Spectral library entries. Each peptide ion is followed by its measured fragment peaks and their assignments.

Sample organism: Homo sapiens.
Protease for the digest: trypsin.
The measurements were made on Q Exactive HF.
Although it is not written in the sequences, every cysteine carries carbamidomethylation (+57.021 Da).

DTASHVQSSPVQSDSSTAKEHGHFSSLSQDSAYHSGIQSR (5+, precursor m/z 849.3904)
325.187:200 int(PVQ)
392.708:187 y7++
439.194:175
448.199:239 b9-H2O++
457.205:94 b9++
474.240:99 y8++
496.726:313 b10-H2O++
505.731:212 b10++
512.210:164 b5+
527.247:68 int(PVQSD)
553.274:260 y10++
555.266:97 b11++
560.316:173 y5+
611.280:331 b6+
619.295:79 b12++
647.349:406 y6+
662.811:76 b13++
669.983:77
701.830:95
702.083:114
702.331:108
718.335:141 y13++
734.342:68 y20+++
739.339:275 b7+
752.350:83
752.597:149
752.848:139
775.371:74
775.856:84
779.868:130
780.111:280
780.358:354
780.601:206
780.846:79
783.031:87
784.393:339
784.614:256
784.858:212
785.104:92
785.409:103
792.023:77 b23+++
808.360:91 b8-H2O+
818.390:114 y15++
826.374:191 b8+
829.143:162
829.387:206
829.632:135
833.396:270
833.644:449
833.891:388
835.380:126
841.381:89
842.388:101
842.573:104
842.798:92
842.985:84
843.730:109 y23+++
845.794:133 p-H2O^5
845.995:294 p-NH3^5
846.193:497 p-NH3^5 13C
846.394:399 p-NH3^5 13C2
846.593:245 p-NH3^5 13C3
855.152:72
861.907:255 y16++
877.402:282
877.766:161
878.083:112
895.393:680 b9-H2O+
900.413:90
904.667:125
904.919:98
906.431:191 y25+++
909.417:83
913.402:855 b9+
929.442:73
933.939:92
934.191:75
935.443:603 y17++
947.465:151 y8+
968.449:163
973.788:369 y27+++
996.798:142
1002.798:1000 y28+++
1016.545:178
1018.518:73 y9+
1032.480:90 y19++
1039.483:176
1039.809:628
1045.479:536 y29+++
1078.502:111 y30+++
1099.497:70 b32+++
1101.017:102 y20++
1105.527:167
1109.524:580 b11+
1110.843:87 y31+++
1111.189:205
1111.828:97
1154.189:85
1220.565:84 y11+
1237.578:86 b12+
Probability: 0.99

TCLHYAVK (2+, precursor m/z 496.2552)
69.071:37
70.066:479
72.082:341 imm(V)
74.061:237 a1+
75.056:32
83.061:28
84.045:345
84.081:422 imm(K-NH3)
85.011:31
86.097:1000 imm(L/I)
88.040:86
101.071:189
101.108:34 imm(K)
102.055:183
104.053:36
110.072:934 imm(H)
112.087:80
113.071:91
115.087:100
116.071:29
119.082:298
120.081:38
127.087:33
129.066:42
129.102:661 y1-H2O+
130.050:37
130.065:52
130.087:268 y1-NH3+
136.076:288 imm(Y)
138.066:30
141.066:37
145.098:33
147.113:380 y1+
155.118:44
158.093:40
159.077:96
159.092:52
164.118:47
171.076:38
173.129:106
175.119:257
187.072:82
187.144:195
189.087:39
195.088:68
201.123:75
204.044:139
210.025:70
215.138:54
217.082:45
218.060:29
225.099:61
227.050:53
234.091:64 a2+
239.114:177
246.128:30
246.181:62 y2+
251.151:49 int(LH)
262.086:205 b2+
263.187:28
267.109:30
272.173:57
284.161:37
288.174:105
288.204:51
301.128:32 int(HY)
317.219:36 y3+
345.689:159
368.155:119
385.183:32
395.710:37
403.201:176
414.212:38 int(LHY)
439.224:61
445.731:124 y7++
464.215:28
471.235:40 int(HYAV)
480.283:109 y4+
485.249:35 int(LHYA)
486.767:33
487.262:64
487.745:46 p-NH3++
512.227:64 b4+
519.288:32
545.292:54
584.317:50
617.342:148 y5+
662.315:39
675.291:51 b5+
678.308:73
690.325:40
730.426:184 y6+
746.330:129 b6+
777.352:74
790.405:34
791.395:76
845.392:61 b7+
862.444:39
878.427:105
890.447:33 y7+
Probability: 0.99

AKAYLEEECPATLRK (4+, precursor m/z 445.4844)
129.066:115
129.102:215 y1-H2O+
130.049:68
130.086:32 y1-NH3+
133.043:330 imm(C(cam))
136.075:198 imm(Y)
141.101:38
147.076:59
147.112:52 y1+
149.044:63
167.055:183
169.096:31
173.128:25
175.118:33
195.075:46
200.139:94 b2+
201.123:28
203.625:52
207.112:61
210.024:34
210.123:36
213.086:55
215.138:25
223.062:39
225.042:52
228.133:36
231.097:82
235.106:65
237.656:208
241.081:167
243.133:35
244.074:42
251.993:41
253.164:68 b3-H2O+
259.091:85
260.167:111
262.084:24
270.144:23 int(PAT)
271.174:40 b3+
272.068:41
275.992:54
288.202:45
290.079:84
296.196:27
303.213:61 y2+
334.214:49 y6-H2O++
335.996:156
339.237:37
341.015:68
343.220:322 y6++
344.021:46
348.190:44 int(AYL)
350.029:36
359.027:1000
363.201:77 int(KAY)
369.141:24
370.122:49
387.151:38
389.254:34
391.195:298
391.968:95
401.110:78 int(EEC-H2O)
406.244:67 a4+
409.978:194
414.230:57 y7-H2O++
414.724:75 y7-NH3++
416.296:95 y3+
417.213:26 b4-NH3+
419.121:32 int(EEC)
423.235:259 y7++
427.989:732
429.087:87
430.087:115
434.238:222 b4+
476.285:55 int(KAYL)
478.750:109 y8-H2O++
487.755:64 y8++
504.281:82
512.147:24
517.344:202 y4+
519.329:39 a5+
534.266:36
539.327:32 int(PATLR)
543.272:163 y9-H2O++
547.322:120 b5+
552.278:102 y9++
557.339:105
577.253:25
588.381:141 y5+
598.788:79
607.792:138 y10-H2O++
616.798:59 y10++
667.420:35 y6-H2O+
668.413:41
676.366:33 b6+
685.433:770 y6+
690.339:28
777.373:30
845.462:114 y7+
974.504:36 y8+
Probability: 0.99

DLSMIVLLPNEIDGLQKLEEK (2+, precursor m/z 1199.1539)
175.119:34
185.166:17 int(IV-CO)
201.123:32 a2+
210.025:25
213.160:31 int(IV)
219.080:28 int(SM)
229.118:47 b2+
233.099:14
245.132:20 int(MI)
258.144:18 y2-H2O+
260.107:15
276.155:20 y2+
298.140:130 b3-H2O+
314.153:34 int(LSM-H2O)
316.150:146 b3+
326.244:36 int(IVL)
328.187:22
332.164:62 int(LSM)
341.145:21 int(PNE)
342.202:16
344.198:22 int(MIV)
371.193:14
384.158:19
387.187:20 y3-H2O+
405.197:22 y3+
411.223:14
413.221:37
419.195:20 a4+
429.181:220 b4-H2O+
431.233:59 int(SMIV)
441.270:34
445.249:33 int(LSMI)
447.191:190 b4+
454.232:26 int(LPNE)
457.284:15 int(MIVL)
510.291:15
515.256:20
518.281:31 y4+
526.304:46
528.243:64
532.281:57 a5+
542.261:54 b5-H2O+
544.318:63
546.258:57
560.275:293 b5+
569.258:31 int(PNEID)
614.325:21
623.385:18
628.340:31
631.352:33 a6+
641.330:140 b6-H2O+
646.378:43 y5+
655.353:26
657.405:23
659.344:365 b6+
673.361:58
711.370:15
727.408:36
739.371:22
744.439:29 a7+
754.418:70 b7-H2O+
756.902:48 y13++
757.405:56 y6-NH3+
772.428:223 b7+
774.438:59 y6+
786.452:20
813.446:21 y14++
867.407:24
885.512:36 b8+
887.525:18 y7+
944.542:219 y8+
995.516:41
1039.481:19
1059.568:61 y9+
1090.598:20
1108.604:62
1126.519:21
1172.656:34 y10+
1173.643:15
1221.674:20
1237.645:49
1240.605:15
1301.713:19
1350.721:15
1366.686:64
1384.691:21
1415.729:27 y12+
1479.767:19
1494.793:59 y13-H2O+
1495.774:72 y13-NH3+
1512.792:1000 y13+
1588.684:25
1607.857:14 y14-H2O+
1608.861:19 y14-NH3+
1625.878:227 y14+
1738.962:168 y15+
1743.825:25
1838.031:125 y16+
1951.117:23 y17+
1952.078:20
Probability: 0.99

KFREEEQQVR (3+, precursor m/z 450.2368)
97.672:84
98.985:61
101.071:274 imm(Q)
102.055:218 imm(E)
110.071:1000
112.087:88 imm(R-NH3)
113.071:42
115.087:39
116.071:59
120.081:161 imm(F)
129.067:52
129.102:444
130.087:36
136.075:204
145.059:33
147.113:65
158.092:131 y1-NH3+
175.119:454 y1+
187.145:35
195.089:28
199.072:33
208.952:29
210.950:38
221.753:33
226.791:33
231.149:55
240.097:38
254.413:28
256.651:40
257.160:59 y2-NH3+
262.152:38
274.185:194 y2+
287.149:40
304.160:32
312.664:29
320.919:54
358.680:33
385.220:69 y3-NH3+
386.537:29
401.689:51 b6-NH3++
402.245:252 y3+
427.177:33
438.558:41
438.888:75
444.561:138 p-NH3+++
457.241:32
466.227:34
486.267:66
513.277:112 y4-NH3+
530.304:182 y4+
537.270:88 y8++
561.299:52
562.260:59 int(FREE)
585.333:50
601.800:88 y9-H2O++
610.804:558 y9++
659.347:94 y5+
673.332:49 b5-NH3+
691.301:70
789.387:40
801.382:31 b6-H2O+
802.377:54 b6-NH3+
819.374:45
917.432:58 y7+
1105.052:30
Probability: 0.99

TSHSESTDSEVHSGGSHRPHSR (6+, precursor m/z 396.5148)
166.061:168
171.077:301 b2-H2O+
175.072:225
175.119:312 y1+
185.056:76
189.087:432 b2+
195.088:149
197.104:123
199.072:173
203.066:114
204.134:68
207.088:104
208.072:95
209.140:68
217.082:432
220.107:74
221.962:112
225.098:848
237.134:174
239.606:60
239.972:85
257.617:87
262.125:124
262.152:252 y2+
264.109:80 int(HSG-H2O)
278.024:112
278.622:83
282.120:66 int(HSG)
283.121:79
285.135:106
286.104:77 int(SES-H2O)
288.789:95
290.124:92
291.133:59
294.119:162 int(SHS-H2O)
294.463:161
300.468:67
304.114:73 int(SES)
306.123:72 b6-H2O++
308.135:149 b3-H2O+
312.131:188 int(SHS)
313.163:81
314.098:227 int(DSE-H2O)
326.146:181 b3+
329.157:89
331.172:194
332.110:140 int(DSE)
340.024:63
342.653:275
348.168:66
349.183:459
351.168:95
359.848:61 y10+++
391.185:63
392.681:79
399.530:108
405.535:417 y11+++
406.681:290
413.178:175 b4+
419.178:230
423.163:142 b8++
428.191:97
432.555:66
432.679:73
438.558:167 y12+++
441.186:379
446.199:320
450.200:165
464.211:540
467.242:68 y8++
475.569:103
478.883:64
481.572:72 y13+++
492.183:59
495.753:300 y9++
496.262:490 y4+
498.202:194
510.194:199
510.582:250 y14+++
517.236:80
524.208:163 b5-H2O+
528.195:85
530.265:81 y10-H2O++
530.758:139 y10-NH3++
535.247:81
539.269:1000 y10++
542.218:87 b5+
543.242:83
544.258:66
548.925:199 y15+++
556.240:158
593.233:119
598.795:71 y11-H2O++
599.289:69 y11-NH3++
607.799:585 y11++
611.240:159 b6-H2O+
613.231:316
622.281:66
657.334:213 y12++
684.286:88
Probability: 0.99